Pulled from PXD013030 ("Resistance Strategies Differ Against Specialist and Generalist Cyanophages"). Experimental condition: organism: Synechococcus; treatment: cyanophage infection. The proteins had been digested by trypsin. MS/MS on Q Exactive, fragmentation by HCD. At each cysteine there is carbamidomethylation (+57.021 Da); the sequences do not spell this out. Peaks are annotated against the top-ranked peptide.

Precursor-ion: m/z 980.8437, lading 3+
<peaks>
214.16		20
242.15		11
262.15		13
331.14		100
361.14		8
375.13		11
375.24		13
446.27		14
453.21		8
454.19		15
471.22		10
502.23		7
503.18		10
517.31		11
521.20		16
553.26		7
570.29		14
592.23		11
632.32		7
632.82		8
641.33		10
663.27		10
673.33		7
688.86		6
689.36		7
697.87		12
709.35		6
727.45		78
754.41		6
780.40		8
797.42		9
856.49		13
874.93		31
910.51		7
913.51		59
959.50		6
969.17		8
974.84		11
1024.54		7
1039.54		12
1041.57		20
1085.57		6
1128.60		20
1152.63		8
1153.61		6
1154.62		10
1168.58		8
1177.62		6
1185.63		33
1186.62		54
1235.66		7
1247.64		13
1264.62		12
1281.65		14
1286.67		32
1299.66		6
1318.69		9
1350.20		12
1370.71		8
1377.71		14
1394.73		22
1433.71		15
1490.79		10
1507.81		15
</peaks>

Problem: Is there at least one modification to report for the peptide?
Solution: Yes. What should be reported: oxidation on M14.

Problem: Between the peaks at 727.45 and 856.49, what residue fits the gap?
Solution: For a gap of 129.04, the match is glutamate (E), with residue mass 129.04.

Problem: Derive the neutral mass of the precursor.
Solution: In daltons, 2939.509, from (m/z − 1.00728) × 3.

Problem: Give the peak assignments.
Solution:
m/z 262.15: y2 +SR
m/z 375.24: y3 +L
m/z 446.27: y4 +A
m/z 517.31: y5 +A
m/z 727.45: y7 +PL
m/z 856.49: y8 +E
m/z 913.51: y9 +G
m/z 1041.57: y10 +Q
m/z 1128.60: y11 +S
m/z 1185.63: y12 +G
m/z 1286.67: y13 +T
m/z 1433.71: y14 +M[Oxidation]
m/z 1235.66: y23 2+
m/z 1350.20: y25 2+ +ND
m/z 242.15: b2 +QI
m/z 471.22: b4 +ND
m/z 570.29: b5 +V
m/z 1281.65: b11
m/z 641.33: b11 2+
m/z 1394.73: b12 +L
m/z 697.87: b12 2+
m/z 1507.81: b13 +L
m/z 754.41: b13 2+
m/z 1024.54: y10-NH3
m/z 1177.62: y22-NH3 2+
m/z 453.21: b4-H2O
m/z 454.19: b4-NH3
m/z 553.26: b5-NH3
m/z 1264.62: b11-NH3
m/z 632.32: b11-H2O 2+
m/z 632.82: b11-NH3 2+
m/z 1377.71: b12-NH3
m/z 688.86: b12-H2O 2+
m/z 689.36: b12-NH3 2+
m/z 1490.79: b13-NH3
m/z 214.16: a2
m/z 974.84: prec-H2O 3+
m/z 502.23: internal DRET

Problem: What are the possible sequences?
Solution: QINDVPDRETLLLM[Oxidation]TGSQGEPLAALSR
Reliability: near certain, 99%
Alternatives: none

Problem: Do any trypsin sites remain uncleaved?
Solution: 1 left uncut: after R8.

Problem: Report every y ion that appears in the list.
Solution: y2, y3, y4, y5, y7, y8, y9, y10, y11, y12, y13, y14, y23 and y25.

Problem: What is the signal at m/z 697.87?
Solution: m/z 697.87, ion b12 2+, the first 12 residues (QINDVPDRETLL), charge 2+.